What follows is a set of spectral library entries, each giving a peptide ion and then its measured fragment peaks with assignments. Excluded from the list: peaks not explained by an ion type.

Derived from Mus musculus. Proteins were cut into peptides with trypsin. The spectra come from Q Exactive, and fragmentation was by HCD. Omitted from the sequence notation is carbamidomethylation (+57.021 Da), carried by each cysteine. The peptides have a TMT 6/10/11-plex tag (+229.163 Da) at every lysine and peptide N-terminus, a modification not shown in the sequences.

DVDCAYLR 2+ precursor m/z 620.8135
{112.087, 12.0} "R-NH3 immonium"; {133.043, 6.5} "C(cam) immonium"; {136.076, 74.3} "Y immonium";
{157.108, 7.0} "y1-H2O"; {158.093, 25.1} "y1-NH3"; {175.119, 100.0} "y1";
{230.170, 53.7} "cleaved tag"; {232.075, 5.2} "int CA"; {271.176, 14.9} "y2-NH3";
{288.203, 9.4} "y2"; {345.197, 53.3} "b1"; {347.102, 5.9} "int DCA";
{395.138, 16.9} "int CAY"; {416.271, 11.7} "a2"; {434.239, 6.7} "y3-NH3";
{444.266, 21.3} "b2"; {522.301, 6.5} "y4"; {559.293, 70.3} "b3";
{665.307, 9.0} "y5-NH3"; {682.334, 79.5} "y5"; {691.329, 8.0} "a4";
{719.323, 41.9} "b4"; {762.365, 17.0} "a5"; {790.360, 54.0} "b5";
{797.362, 9.2} "y6"; {896.429, 37.1} "y7"; {925.428, 16.4} "a6";
{953.424, 26.8} "b6"
ID confidence: 99%